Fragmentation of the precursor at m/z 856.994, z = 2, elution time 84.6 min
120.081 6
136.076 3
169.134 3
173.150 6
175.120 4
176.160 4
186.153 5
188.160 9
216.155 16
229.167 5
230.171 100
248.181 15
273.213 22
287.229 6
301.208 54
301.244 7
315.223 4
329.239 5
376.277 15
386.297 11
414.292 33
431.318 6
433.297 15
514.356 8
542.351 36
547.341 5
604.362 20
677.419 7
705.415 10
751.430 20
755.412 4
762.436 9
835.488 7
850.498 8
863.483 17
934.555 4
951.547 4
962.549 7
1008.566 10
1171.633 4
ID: (+229.16)-ALQYGTVFGNGK(+229.16) 0.99
Molecular formula: C73[13C]8H127N17[15N]2O21
Matched intensity: 82%
Cleavages seen: 11 of 11
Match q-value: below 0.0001
Neutral mass: 1711.973 Da
Order taken from the database: none
Assignments:
376.277 y1
433.297 y2
547.341 y3
604.362 y4
751.430 y5
850.498 y6
951.547 y7
1008.566 y8
1171.633 y9
301.208 b1
414.292 b2
542.351 b3
705.415 b4
762.436 b5
863.483 b6
962.549 b7
273.213 a1
386.297 a2
514.356 a3
677.419 a4
835.488 a6
934.555 a7
120.081 imm(F)
136.076 imm(Y)
230.171 intact tag

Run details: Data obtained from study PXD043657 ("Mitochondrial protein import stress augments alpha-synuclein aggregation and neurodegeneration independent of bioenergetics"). Sample source (organism): Mus musculus. Sample details: material: spinal cord, Triton X-100 insoluble fraction; extract: 0.5% Triton X-100 insoluble fraction. The peptides result from digestion with trypsin. Tandem mass spectra were obtained on Orbitrap Fusion Lumos.